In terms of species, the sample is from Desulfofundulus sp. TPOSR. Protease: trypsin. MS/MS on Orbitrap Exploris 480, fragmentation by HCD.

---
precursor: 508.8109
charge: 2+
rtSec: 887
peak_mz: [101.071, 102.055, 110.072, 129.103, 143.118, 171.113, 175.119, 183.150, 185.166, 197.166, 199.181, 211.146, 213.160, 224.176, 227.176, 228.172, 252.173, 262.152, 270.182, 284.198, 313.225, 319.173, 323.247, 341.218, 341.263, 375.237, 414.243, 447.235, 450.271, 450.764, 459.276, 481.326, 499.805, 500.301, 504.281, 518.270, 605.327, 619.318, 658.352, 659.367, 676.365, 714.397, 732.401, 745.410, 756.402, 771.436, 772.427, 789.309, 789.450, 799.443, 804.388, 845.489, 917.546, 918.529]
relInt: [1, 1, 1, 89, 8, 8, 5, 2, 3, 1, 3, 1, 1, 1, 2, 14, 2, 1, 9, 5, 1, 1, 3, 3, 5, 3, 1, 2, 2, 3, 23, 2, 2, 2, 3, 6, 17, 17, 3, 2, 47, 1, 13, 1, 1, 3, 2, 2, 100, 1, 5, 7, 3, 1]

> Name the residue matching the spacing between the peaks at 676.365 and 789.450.
Difference 113.085, in line with leucine or isoleucine (L/I) (residue mass 113.084).

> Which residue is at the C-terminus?
R (arginine).

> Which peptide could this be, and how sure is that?
VKLATELSR 99%

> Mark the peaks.
y1 175.119; y2 262.152; y3 375.237; y4 504.281; y5 605.327; y6 676.365; y7 789.450; y8 917.546; y8++ 459.276; b2 228.172; y6-H2O 658.352; y7-H2O 771.436; y7-NH3 772.427; y8-H2O++ 450.271; y8-NH3++ 450.764; b2-NH3 211.146; b3-H2O 323.247; precursor-H2O++ 499.805; precursor-NH3++ 500.301; int. KLA 313.225; immonium E 102.055

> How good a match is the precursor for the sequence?
Expected m/z 508.8086; deviation +4.6 ppm.

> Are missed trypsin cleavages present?
1 in total, after K2.

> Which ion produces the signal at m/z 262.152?
What appears at m/z 262.152 is y2, namely the last 2 residues (SR), charge 1+.